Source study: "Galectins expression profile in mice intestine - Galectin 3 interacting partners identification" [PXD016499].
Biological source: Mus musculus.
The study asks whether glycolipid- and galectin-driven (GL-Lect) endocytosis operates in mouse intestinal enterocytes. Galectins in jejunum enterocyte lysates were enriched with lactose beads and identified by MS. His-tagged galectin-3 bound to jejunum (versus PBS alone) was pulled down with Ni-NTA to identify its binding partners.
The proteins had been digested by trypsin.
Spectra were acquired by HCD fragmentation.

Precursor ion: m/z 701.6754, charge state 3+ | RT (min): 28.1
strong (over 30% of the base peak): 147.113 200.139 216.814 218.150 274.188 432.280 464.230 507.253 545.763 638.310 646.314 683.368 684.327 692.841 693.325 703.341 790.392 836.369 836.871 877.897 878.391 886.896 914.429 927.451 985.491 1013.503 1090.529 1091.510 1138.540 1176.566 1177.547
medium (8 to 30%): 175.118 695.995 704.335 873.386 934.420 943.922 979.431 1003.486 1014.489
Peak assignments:
* 914.429 = b9
* 927.451 = y8
* 218.150 = y2
* 703.341 = b7
* 886.896 = b16 2+
* 147.113 = y1
* 878.391 = b16-NH3 2+
* 836.871 = b15 2+ isotope
* 790.392 = y7
* 1176.566 = b11
* 836.369 = b15 2+
* 464.230 = y8 2+
* 877.897 = b16-H2O 2+
* 1090.529 = y9
* 1013.503 = b10
* 646.314 = b6
* 545.763 = y9 2+
* 507.253 = b10 2+
* 432.280 = y4
* 200.139 = y2-H2O
* 934.420 = b17-H2O 2+
* 695.995 = precursor-NH3 3+
Interpretation: RETTGTGPNVYHENDTIAK, probability 99%
Formula: C88H139N27O33
Error: +0.7 ppm
Intensity explained: 66%
Bonds covered: 10 of 18
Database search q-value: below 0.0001
Protein: Vacuolar protein sorting-associated protein 26B (Vps26b, Q8C0E2)
Precursor neutral mass: 2102.004 Da
Stretches of unproven order: R1-T6, P8-N9, E13-D15